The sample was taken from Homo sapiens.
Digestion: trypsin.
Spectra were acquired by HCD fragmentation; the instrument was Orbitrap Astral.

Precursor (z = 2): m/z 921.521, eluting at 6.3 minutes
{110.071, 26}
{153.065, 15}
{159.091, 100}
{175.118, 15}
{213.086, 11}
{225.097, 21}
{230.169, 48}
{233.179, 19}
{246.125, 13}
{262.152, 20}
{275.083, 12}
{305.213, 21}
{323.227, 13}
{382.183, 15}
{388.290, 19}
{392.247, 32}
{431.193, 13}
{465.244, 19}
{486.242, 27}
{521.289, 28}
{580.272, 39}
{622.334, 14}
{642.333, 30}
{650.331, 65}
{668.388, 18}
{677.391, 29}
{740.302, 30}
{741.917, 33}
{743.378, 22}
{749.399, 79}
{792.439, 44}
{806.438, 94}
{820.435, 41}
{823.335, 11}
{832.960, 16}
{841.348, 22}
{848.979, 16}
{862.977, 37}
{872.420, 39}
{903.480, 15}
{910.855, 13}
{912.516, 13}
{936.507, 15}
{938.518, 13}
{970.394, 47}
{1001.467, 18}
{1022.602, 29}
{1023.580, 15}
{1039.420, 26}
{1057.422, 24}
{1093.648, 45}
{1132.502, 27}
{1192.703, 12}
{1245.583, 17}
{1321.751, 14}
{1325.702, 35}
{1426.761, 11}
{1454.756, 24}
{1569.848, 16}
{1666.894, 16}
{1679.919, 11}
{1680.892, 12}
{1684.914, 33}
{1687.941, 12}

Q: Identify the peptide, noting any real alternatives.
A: {"(tmtpro)-SEEVATK(tmtpro)EELV": "99%"}

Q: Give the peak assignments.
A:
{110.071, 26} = none
{153.065, 15} = none
{159.091, 100} = none
{175.118, 15} = none
{213.086, 11} = none
{225.097, 21} = none
{230.169, 48} = none
{233.179, 19} = none
{246.125, 13} = none
{262.152, 20} = none
{275.083, 12} = none
{305.213, 21} = tag ion
{323.227, 13} = none
{382.183, 15} = none
{388.290, 19} = none
{392.247, 32} = b1
{431.193, 13} = none
{465.244, 19} = none
{486.242, 27} = none
{521.289, 28} = b2
{580.272, 39} = none
{622.334, 14} = a3
{642.333, 30} = none
{650.331, 65} = b3
{668.388, 18} = b7-H2O 2+
{677.391, 29} = b7 2+
{740.302, 30} = none
{741.917, 33} = b8 2+
{743.378, 22} = none
{749.399, 79} = b4
{792.439, 44} = a5
{806.438, 94} = b9 2+
{820.435, 41} = b5
{823.335, 11} = none
{832.960, 16} = none
{841.348, 22} = none
{848.979, 16} = none
{862.977, 37} = b10 2+
{872.420, 39} = none
{903.480, 15} = b6-H2O
{910.855, 13} = none
{912.516, 13} = precursor-H2O 2+
{936.507, 15} = none
{938.518, 13} = none
{970.394, 47} = none
{1001.467, 18} = none
{1022.602, 29} = y6
{1023.580, 15} = none
{1039.420, 26} = none
{1057.422, 24} = none
{1093.648, 45} = y7
{1132.502, 27} = none
{1192.703, 12} = y8
{1245.583, 17} = none
{1321.751, 14} = y9
{1325.702, 35} = none
{1426.761, 11} = none
{1454.756, 24} = none
{1569.848, 16} = none
{1666.894, 16} = none
{1679.919, 11} = none
{1680.892, 12} = none
{1684.914, 33} = none
{1687.941, 12} = none

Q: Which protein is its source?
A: Neurofilament medium polypeptide (NEFM, P07197), residues 592 to 602.